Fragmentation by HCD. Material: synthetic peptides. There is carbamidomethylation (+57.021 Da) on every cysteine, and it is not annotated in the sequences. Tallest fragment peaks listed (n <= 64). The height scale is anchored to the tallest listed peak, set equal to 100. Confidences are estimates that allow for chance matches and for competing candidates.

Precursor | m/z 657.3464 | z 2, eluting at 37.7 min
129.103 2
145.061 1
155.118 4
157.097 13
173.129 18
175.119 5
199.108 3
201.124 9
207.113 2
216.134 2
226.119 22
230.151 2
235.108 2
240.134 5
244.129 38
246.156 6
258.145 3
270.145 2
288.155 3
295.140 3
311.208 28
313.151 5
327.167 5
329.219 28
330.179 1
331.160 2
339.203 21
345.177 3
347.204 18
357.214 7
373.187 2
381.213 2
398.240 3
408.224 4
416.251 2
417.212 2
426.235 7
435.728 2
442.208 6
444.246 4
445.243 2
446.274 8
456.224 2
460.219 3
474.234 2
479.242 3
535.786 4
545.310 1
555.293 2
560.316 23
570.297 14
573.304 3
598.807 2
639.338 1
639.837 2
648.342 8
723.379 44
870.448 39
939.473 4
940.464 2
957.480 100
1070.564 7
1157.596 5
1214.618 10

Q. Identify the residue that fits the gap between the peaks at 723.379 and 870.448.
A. The residue mass of phenylalanine (F) is 147.068, which matches the gap of 147.069.

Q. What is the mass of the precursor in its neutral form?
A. From (m/z − 1.00728) × 2 we get 1312.678 Da.

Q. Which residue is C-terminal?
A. Arginine [R].

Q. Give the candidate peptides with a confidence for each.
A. VGSISFYNVTAR
How sure: 0.99

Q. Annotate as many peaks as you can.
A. 129.103 a(2) | 145.061 int GS | 157.097 b(2) | 173.129 int SI-CO | 175.119 y(1) | 201.124 int SI | 207.113 int SF-CO | 216.134 a(3) | 226.119 b(3)-H2O | 235.108 int SF | 240.134 int GSI-H2O | 244.129 b(3) | 246.156 y(2) | 258.145 int GSI | 270.145 int SIS-H2O | 288.155 int SIS | 329.219 a(4) | 330.179 y(3)-NH3 | 339.203 b(4)-H2O | 345.177 int GSIS | 347.204 y(3) | 357.214 b(4) | 416.251 a(5) | 426.235 b(5)-H2O | 435.728 y(7) 2+ | 444.246 b(5) | 446.274 y(4) | 479.242 y(8) 2+ | 535.786 y(9) 2+ | 560.316 y(5) | 570.297 y(10)-H2O 2+ | 573.304 b(6)-H2O | 598.807 y(11)-H2O 2+ | 648.342 parent-H2O 2+ | 723.379 y(6) | 870.448 y(7) | 939.473 y(8)-H2O | 957.480 y(8) | 1070.564 y(9) | 1157.596 y(10) | 1214.618 y(11)

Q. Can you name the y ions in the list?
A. y1, y2, y3, y4, y5, y6, y7, y8, y9, y10 and y11.